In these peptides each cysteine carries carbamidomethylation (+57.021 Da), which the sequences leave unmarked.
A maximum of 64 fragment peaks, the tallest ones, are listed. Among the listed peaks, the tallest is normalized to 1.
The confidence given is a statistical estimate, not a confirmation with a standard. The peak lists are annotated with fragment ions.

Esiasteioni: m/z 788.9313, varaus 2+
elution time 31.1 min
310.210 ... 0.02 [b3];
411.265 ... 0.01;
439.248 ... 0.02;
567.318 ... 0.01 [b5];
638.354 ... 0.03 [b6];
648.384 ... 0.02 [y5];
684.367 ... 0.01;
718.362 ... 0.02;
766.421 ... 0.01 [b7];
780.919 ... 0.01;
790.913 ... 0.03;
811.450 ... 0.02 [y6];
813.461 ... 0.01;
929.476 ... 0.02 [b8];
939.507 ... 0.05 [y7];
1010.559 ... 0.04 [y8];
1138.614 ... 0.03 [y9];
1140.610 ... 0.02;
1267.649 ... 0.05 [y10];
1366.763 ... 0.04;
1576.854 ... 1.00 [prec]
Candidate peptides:
* PIVEQAQYNIFVR (99%)
Modifications: none; Molecular formula: C73H113N19O20; Monoisotopic mass: 1575.8409 Da; Backbone bonds with an ion: 6 of 12; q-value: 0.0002; Observed mass: 1575.848 Da; Order not fixed by the main ion series: P1-V3, N9-R13

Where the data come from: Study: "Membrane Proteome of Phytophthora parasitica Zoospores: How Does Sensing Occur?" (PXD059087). Source organism: Phytophthora nicotianae. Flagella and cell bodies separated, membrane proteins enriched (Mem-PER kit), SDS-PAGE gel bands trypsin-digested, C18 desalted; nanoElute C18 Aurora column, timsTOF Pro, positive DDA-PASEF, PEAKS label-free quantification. Recorded for this sample: material: zoospore flagella membrane fraction; time: zoospore stage; medium: V8 liquid medium, then 2% water agar for 7 days, zoospores released in water; extract: membrane-enriched (Mem-PER), SDS-PAGE gel band in-gel tryptic digest. Proteins were digested with trypsin. Measured on timsTOF Pro.